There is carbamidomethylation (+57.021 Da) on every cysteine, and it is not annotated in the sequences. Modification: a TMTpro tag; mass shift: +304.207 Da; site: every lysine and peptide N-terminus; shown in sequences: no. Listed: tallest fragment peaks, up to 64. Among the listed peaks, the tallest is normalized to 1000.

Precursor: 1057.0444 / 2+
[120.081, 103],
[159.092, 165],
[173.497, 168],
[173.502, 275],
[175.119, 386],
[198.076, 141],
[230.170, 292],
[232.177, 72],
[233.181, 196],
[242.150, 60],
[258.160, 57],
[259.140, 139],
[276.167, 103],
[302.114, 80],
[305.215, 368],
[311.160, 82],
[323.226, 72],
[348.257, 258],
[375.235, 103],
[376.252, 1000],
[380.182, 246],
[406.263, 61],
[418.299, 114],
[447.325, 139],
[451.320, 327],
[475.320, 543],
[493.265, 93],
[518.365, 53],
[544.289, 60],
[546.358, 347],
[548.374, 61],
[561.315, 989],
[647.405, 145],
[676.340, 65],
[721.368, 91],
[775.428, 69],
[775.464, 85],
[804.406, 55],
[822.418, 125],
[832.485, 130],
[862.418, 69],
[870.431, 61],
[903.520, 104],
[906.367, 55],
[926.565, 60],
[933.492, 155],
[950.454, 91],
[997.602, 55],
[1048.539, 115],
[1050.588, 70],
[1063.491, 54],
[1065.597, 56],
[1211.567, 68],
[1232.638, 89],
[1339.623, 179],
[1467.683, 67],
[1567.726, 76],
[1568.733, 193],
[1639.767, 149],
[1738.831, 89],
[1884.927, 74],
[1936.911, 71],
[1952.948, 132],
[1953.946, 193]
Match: AVATQGAFNSWDWVTR
Confidence: firm, 99%
Runners-up: none in contention
Mass error: +1.4 ppm
Explained intensity: 56%
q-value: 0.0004
Protein: Contactin-associated protein 1 (Cntnap1, P97846)
Precursor neutral mass: 2112.074 Da
Order taken from the database: N9-S10
What each peak is:
| m/z | ion |
|---|---|
| 120.081 | immonium F |
| 159.092 | immonium W |
| 175.119 | y1 |
| 259.140 | y2-NH3 |
| 276.167 | y2 |
| 302.114 | internal WD |
| 305.215 | cleaved tag |
| 348.257 | a1 |
| 375.235 | y3 |
| 376.252 | b1 |
| 447.325 | a2 |
| 475.320 | b2 |
| 518.365 | a3 |
| 544.289 | y4-NH3 |
| 546.358 | b3 |
| 561.315 | y4 |
| 647.405 | b4 |
| 676.340 | y5 |
| 775.464 | b5 |
| 832.485 | b6 |
| 862.418 | y6 |
| 903.520 | b7 |
| 1048.539 | precursor-NH3^2 |
| 1050.588 | b8 |
| 1063.491 | y8 |
| 1567.726 | y13 |

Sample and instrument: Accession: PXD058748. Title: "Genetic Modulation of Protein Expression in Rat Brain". The origin of the sample is Rattus norvegicus. Conditions of this sample: material: whole brain. Digestion protease: trypsin. MS/MS on Orbitrap Fusion, fragmentation by HCD.